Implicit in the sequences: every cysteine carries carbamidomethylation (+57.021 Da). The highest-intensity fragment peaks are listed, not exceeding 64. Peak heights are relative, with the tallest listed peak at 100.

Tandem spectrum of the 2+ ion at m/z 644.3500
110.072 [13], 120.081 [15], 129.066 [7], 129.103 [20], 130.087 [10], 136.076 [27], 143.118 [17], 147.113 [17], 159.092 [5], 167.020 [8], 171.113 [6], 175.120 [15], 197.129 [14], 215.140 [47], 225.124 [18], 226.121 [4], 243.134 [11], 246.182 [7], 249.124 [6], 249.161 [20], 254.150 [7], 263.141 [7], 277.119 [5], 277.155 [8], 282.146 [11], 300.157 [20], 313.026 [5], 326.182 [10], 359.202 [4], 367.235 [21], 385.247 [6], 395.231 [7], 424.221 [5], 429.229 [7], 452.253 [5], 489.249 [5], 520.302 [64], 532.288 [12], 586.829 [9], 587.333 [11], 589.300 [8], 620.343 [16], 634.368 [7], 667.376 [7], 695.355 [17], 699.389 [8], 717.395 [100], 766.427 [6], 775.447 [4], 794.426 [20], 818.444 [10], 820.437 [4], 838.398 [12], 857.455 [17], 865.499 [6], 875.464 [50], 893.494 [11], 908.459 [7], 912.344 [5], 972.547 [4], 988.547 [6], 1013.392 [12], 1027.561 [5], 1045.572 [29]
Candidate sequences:
1. EIGIGTPPQTFK - high, 90%
Chemical formula: C59H94N14O18 | Calculated monoisotopic mass: 1286.6871 Da | Precursor error: -1.2 ppm | Source protein: Renin (REN, P00797) | Protein positions: 89-100 | Protein's organism: Homo sapiens | Observed mass: 1286.685 Da | Order not shown by the fragments: E1-I2, P8-Q9, T10-F11
Peak identities:
110.072 [13] = ?, 120.081 [15] = imm(F), 129.066 [7] = ?, 129.103 [20] = y1-18, 130.087 [10] = y1-17, 136.076 [27] = ?, 143.118 [17] = internal IG-28, 147.113 [17] = y1, 159.092 [5] = ?, 167.020 [8] = ?, 171.113 [6] = internal IG, 175.120 [15] = ?, 197.129 [14] = ?, 215.140 [47] = a2, 225.124 [18] = b2-18, 226.121 [4] = internal PQ, 243.134 [11] = b2, 246.182 [7] = ?, 249.124 [6] = internal TF, 249.161 [20] = ?, 254.150 [7] = ?, 263.141 [7] = ?, 277.119 [5] = ?, 277.155 [8] = y2-17, 282.146 [11] = b3-18, 300.157 [20] = b3, 313.026 [5] = ?, 326.182 [10] = ?, 359.202 [4] = y6^2+, 367.235 [21] = ?, 385.247 [6] = ?, 395.231 [7] = y3, 424.221 [5] = internal TPPQ, 429.229 [7] = y8-18^2+, 452.253 [5] = b5-18, 489.249 [5] = ?, 520.302 [64] = ?, 532.288 [12] = ?, 586.829 [9] = ?, 587.333 [11] = ?, 589.300 [8] = ?, 620.343 [16] = y5, 634.368 [7] = ?, 667.376 [7] = ?, 695.355 [17] = ?, 699.389 [8] = y6-18, 717.395 [100] = y6, 766.427 [6] = ?, 775.447 [4] = ?, 794.426 [20] = ?, 818.444 [10] = y7, 820.437 [4] = ?, 838.398 [12] = ?, 857.455 [17] = y8-18, 865.499 [6] = ?, 875.464 [50] = y8, 893.494 [11] = ?, 908.459 [7] = ?, 912.344 [5] = ?, 972.547 [4] = ?, 988.547 [6] = y9, 1013.392 [12] = ?, 1027.561 [5] = y10-18, 1045.572 [29] = y10

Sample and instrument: Taxonomy: Homo sapiens. Ions fragmented via HCD.